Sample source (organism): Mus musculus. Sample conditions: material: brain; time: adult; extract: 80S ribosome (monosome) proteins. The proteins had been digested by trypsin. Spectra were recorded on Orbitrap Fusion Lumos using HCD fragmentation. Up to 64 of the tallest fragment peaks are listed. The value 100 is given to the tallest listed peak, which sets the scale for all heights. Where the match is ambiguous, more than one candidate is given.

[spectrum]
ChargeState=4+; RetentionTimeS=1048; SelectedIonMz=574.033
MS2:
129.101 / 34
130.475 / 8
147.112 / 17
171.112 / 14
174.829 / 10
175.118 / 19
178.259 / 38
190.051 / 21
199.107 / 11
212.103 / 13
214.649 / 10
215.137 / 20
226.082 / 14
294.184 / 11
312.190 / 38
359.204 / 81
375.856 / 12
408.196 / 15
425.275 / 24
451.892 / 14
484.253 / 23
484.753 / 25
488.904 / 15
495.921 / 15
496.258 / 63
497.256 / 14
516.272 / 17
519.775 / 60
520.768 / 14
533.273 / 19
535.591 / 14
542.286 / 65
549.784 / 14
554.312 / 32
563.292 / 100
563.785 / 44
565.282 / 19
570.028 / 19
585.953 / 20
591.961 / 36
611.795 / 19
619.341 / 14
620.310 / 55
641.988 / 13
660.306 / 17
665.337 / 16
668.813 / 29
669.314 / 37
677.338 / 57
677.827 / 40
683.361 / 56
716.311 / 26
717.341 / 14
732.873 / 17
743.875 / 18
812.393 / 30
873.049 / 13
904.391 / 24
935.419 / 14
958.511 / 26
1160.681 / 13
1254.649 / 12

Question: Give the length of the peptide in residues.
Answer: Peptide length = 20 residues.

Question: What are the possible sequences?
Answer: {"TPIIEEEQNNSANTQKHPSR": "95%"}

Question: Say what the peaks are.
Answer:
171.112: a2
175.118: y1
199.107: b2
294.184: b3-H2O
312.190: b3
359.204: y3
375.856: y10+++
425.275: b4
451.892: y12+++
484.253: y8++
484.753: y8++ isotope
496.258: y4
519.775: y9++
554.312: b5
563.292: y10++
611.795: y11-NH3++
620.310: y11++
668.813: y12-NH3++
669.314: y12-NH3++ isotope
677.338: y12++
683.361: b6
812.393: b7